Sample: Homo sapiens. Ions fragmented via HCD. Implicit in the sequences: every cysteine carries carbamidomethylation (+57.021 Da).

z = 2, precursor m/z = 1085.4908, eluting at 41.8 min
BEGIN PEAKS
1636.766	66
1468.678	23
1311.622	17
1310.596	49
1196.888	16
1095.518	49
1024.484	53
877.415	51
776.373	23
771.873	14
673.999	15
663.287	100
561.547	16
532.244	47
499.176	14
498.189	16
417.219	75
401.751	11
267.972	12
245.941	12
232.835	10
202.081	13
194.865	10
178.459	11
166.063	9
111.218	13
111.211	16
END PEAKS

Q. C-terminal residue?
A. Arginine (R).

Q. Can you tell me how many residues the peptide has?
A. It has 21 residues.

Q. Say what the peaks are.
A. 202.08 (int. SN), 417.22 (y3+), 532.24 (y4+), 663.29 (y5+), 776.37 (y6+), 877.42 (y7+), 1024.48 (y8+), 1095.52 (y9+), 1468.68 (y13+), 1636.77 (y15+)

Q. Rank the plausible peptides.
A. TGSSNSPASASQAFTIMDQNR (near certain)

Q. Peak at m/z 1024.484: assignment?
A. m/z 1024.484 is assigned as y8+, that is, the last 8 residues (FTIMDQNR), charge 1+.

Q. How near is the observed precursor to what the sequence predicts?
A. The theoretical value, m/z 1085.4951, yields a relative error of -4.0 ppm.

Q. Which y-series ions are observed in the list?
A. y3, y4, y5, y6, y7, y8, y9, y13 and y15.